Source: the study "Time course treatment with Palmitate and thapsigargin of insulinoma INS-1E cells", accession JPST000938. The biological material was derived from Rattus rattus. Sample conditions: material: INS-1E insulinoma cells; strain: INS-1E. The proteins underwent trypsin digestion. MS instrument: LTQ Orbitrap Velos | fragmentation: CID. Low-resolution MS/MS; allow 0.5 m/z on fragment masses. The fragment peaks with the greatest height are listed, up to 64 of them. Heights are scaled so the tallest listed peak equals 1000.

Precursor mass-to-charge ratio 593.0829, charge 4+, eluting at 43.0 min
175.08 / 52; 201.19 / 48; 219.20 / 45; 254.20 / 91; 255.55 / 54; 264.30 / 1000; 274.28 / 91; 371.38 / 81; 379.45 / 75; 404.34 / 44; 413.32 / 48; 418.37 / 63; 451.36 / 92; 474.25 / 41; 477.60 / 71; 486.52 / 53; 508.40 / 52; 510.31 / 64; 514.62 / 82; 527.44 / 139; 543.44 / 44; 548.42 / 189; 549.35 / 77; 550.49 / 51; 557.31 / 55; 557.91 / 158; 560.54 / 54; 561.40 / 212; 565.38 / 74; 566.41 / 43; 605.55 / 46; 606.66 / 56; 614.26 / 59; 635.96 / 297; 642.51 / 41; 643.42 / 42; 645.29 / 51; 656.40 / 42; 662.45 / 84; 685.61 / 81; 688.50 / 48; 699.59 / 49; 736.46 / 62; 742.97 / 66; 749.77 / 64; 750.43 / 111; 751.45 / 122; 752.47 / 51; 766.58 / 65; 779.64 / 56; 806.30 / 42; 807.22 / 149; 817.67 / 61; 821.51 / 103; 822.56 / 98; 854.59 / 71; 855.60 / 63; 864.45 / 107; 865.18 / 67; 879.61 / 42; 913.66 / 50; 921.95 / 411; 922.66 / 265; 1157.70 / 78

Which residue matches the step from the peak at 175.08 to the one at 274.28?
That is a gap of 99.20, so it matches valine (V) (residue mass 99.07).

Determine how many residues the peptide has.
A total of 18 residues.

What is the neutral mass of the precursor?
Multiplying (m/z − 1.00728) by 4 gives a neutral mass of 2368.302 Da.

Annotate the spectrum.
  175.08 y(1)
  274.28 y(2)
  527.44 y(4)
  264.30 y(4) 2+
  642.51 y(5)
  404.34 b(1)
  560.54 b(2)
  486.52 b(6) 2+
  1157.70 b(8)
  635.96 b(9) 2+
  685.61 b(10) 2+
  749.77 b(11) 2+
  807.22 b(12) 2+
  864.45 b(13) 2+
  921.95 b(14) 2+
  413.32 y(3)-NH3
  662.45 y(11)-H2O 2+
  543.44 b(2)-NH3

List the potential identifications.
[+304.2054]-VRILANGEIVQDDDPRVR
Probability: 99%

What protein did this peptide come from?
Similar to RIKEN cDNA 2010107G23 (Predicted), isoform CRA_a (Fam241b, F7EPJ6, Rattus norvegicus), residues 2 to 19.

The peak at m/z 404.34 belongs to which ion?
m/z 404.34 corresponds to b(1), i.e. the first residue (V), charge 1+.